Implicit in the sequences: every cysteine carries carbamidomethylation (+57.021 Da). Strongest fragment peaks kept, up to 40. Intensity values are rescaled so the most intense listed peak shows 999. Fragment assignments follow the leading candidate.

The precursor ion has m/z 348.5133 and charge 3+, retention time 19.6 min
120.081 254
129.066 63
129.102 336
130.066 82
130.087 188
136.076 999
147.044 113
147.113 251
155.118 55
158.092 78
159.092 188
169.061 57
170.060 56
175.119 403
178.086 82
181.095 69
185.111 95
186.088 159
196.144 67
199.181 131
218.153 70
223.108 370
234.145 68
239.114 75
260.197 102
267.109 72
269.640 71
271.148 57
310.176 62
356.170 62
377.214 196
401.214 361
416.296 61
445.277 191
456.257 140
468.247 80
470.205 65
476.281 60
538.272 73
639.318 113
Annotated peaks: 175.119 [y1] | 401.214 [y3] | 538.272 [y4] | 269.640 [y4^2+] | 639.318 [y5] | 158.092 [y1-17] | 377.214 [a3] | 136.076 [immonium Y]
Candidates:
#1 YQITHPER - 0.99
Mods: none
Formula: C46H70N14O14
Explained intensity: 38%
Cleavages seen: 4 of 7
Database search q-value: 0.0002
Order taken from the database: Y1-I3, P6-E7

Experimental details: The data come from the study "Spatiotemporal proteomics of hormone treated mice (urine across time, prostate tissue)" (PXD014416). The sample was prepared from Mus musculus. Sample conditions: material: prostate; treatment: untreated; time: 8 weeks. enzyme=trypsin. Mass spectrometer Q Exactive, fragmentation HCD.